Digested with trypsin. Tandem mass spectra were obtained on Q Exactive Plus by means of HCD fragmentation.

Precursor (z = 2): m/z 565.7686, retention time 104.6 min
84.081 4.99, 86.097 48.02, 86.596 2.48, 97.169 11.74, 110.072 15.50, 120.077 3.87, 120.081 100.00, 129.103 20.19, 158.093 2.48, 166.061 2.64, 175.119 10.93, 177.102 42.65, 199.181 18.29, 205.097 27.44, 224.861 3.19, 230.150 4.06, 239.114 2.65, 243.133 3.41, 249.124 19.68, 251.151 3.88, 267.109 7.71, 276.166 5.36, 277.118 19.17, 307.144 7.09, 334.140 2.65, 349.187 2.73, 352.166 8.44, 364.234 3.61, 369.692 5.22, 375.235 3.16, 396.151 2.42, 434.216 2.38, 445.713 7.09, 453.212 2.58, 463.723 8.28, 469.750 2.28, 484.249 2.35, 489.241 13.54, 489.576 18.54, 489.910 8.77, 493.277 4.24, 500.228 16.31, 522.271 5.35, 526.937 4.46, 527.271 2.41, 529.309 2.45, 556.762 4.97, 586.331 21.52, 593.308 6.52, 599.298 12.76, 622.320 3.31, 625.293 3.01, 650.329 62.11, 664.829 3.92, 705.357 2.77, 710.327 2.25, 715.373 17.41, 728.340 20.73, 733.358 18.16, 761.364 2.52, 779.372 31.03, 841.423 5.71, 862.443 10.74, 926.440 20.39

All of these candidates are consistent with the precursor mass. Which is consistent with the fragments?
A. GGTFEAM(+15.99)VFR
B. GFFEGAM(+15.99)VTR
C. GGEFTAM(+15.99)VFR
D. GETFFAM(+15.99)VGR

Best fit: B

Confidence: almost certain, 99%
Peak annotations: Imm-F at 120.081, y1-NH3 at 158.093, y1 at 175.119, a2 at 177.102, b2 at 205.097, internal-FE-CO at 249.124, y2 at 276.166, internal-FE at 277.118, internal-FEG at 334.140, b3 at 352.166, y3 at 375.235, y8^2+ at 463.723, y4 at 522.271, y5-CH4SO at 529.309, prec-H2O^2+ at 556.762, y6-CH4SO at 586.331, y5 at 593.308, y6 at 650.329, y7-CH4SO at 715.373, y7-H2O at 761.364, y7 at 779.372, y8-CH4SO at 862.443, y8 at 926.440
Likely also present: IIHEETKIEVPC(+125.05)R [z=3] - b3 at 364.234, b4 at 493.277, y3 at 500.228, y4 at 599.298, b5 at 622.320, y5 at 728.340, y6 at 841.423